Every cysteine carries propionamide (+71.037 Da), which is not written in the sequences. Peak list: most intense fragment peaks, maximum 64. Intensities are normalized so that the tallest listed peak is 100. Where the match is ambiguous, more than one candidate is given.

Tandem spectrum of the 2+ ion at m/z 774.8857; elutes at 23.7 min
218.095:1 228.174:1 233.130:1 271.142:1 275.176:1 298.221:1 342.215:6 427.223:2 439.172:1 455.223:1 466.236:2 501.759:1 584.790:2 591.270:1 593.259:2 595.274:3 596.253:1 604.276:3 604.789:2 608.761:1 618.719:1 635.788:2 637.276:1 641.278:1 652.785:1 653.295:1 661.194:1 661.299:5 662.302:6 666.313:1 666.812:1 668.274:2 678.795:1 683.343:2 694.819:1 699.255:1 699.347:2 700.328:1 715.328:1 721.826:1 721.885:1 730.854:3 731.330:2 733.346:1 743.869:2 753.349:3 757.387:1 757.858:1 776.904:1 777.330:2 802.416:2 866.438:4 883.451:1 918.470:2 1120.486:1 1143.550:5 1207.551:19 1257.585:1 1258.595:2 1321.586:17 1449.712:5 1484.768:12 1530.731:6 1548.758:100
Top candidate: VKNPEDLSAETM(ox)AK, 0.99
Formula: C64H109N17O25S | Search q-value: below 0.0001 | Stretches of unproven order: P4-D6, T11-K14
Fragment matches:
228.174,b2
342.215,b3
466.236,y4
595.274,y5
604.276,y11(2+)
652.785,y12-NH3(2+)
661.299,y12(2+)
666.313,y6
683.343,b6
753.349,y7
866.438,y8
883.451,b8
1143.550,y11-CH4SO
1207.551,y11
1321.586,y12
1449.712,y13
1548.758,prec

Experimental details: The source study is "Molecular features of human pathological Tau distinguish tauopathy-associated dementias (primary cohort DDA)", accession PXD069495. Sampled organism(s): Homo sapiens. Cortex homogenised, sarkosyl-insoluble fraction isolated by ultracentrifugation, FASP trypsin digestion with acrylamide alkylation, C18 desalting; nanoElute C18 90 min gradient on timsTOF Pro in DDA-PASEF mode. Sample conditions: material: cerebral cortex; clinical group: chronic traumatic encephalopathy; extract: sarkosyl-insoluble fraction. The sample was digested using trypsin. The spectra were recorded on timsTOF Pro.